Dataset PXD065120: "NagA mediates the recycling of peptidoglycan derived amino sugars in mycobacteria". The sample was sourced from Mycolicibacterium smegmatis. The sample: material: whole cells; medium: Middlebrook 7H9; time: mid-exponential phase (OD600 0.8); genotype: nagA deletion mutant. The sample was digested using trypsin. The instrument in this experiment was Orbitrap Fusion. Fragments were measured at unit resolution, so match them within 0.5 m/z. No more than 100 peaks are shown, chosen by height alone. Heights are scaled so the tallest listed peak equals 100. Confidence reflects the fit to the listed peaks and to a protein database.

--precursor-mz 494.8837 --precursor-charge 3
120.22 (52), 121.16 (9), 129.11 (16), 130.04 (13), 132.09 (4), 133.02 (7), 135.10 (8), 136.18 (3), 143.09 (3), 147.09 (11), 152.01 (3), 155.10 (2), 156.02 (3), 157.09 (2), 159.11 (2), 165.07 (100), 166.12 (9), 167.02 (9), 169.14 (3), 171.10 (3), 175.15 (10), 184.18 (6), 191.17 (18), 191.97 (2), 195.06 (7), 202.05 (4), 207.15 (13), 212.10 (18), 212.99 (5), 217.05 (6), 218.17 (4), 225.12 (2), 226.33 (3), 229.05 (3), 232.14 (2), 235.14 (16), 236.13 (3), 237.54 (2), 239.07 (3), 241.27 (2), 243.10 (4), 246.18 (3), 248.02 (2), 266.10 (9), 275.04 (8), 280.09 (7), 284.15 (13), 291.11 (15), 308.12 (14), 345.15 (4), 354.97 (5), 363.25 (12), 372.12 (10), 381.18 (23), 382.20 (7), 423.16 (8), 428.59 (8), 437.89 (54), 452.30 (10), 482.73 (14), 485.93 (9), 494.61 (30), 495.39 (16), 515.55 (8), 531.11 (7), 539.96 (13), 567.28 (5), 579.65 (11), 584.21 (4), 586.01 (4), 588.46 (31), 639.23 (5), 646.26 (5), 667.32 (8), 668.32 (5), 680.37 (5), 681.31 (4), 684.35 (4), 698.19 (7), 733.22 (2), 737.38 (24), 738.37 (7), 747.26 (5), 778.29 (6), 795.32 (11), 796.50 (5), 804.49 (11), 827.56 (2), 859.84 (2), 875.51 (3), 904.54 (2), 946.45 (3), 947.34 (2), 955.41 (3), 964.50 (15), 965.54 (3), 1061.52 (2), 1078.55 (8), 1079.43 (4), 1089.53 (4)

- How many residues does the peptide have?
  Peptide length = 12 residues.

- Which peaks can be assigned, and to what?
  147.09,y1
284.15,y2
381.18,y3
191.17,y3++
646.26,y5
804.49,y7
964.50,y8
482.73,y8++
1078.55,y9
539.96,y9++
588.46,y10++
308.12,b2
129.11,y1-H2O
266.10,y2-H2O
363.25,y3-H2O
280.09,a2
120.22,Imm-F
382.20,y3 isotope
965.54,y8 isotope
1079.43,y9 isotope

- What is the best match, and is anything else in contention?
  {"FC(+57.02)PNC(+57.02)GTHQPHK": 0.99}

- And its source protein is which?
  Large ribosomal subunit protein bL33A (rpmG1, A0QS39), residues 41 to 52.